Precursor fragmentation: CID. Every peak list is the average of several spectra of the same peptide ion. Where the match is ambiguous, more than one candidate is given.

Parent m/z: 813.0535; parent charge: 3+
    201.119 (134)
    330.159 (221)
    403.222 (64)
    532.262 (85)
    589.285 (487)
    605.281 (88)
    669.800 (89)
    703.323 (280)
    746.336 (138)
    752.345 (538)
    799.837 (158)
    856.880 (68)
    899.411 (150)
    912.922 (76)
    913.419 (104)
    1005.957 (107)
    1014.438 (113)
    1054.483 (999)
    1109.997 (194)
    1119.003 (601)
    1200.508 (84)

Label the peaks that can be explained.
ion	m/z
b2+	201.119
b3+	330.159
y3+	403.222
y4+	532.262
y5+	589.285
y17+++	703.323
y18+++	746.336
y6+	752.345
y13++	799.837
y7+	899.411
y15++	912.922
y15++ iso1	913.419
y16++	1005.957
y8+	1014.438
y17++	1054.483
y18-H2O++	1109.997
y18++	1119.003
y10+	1200.508

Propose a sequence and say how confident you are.
1) TVEPWLLHNFGEDFYGEEVR - very strong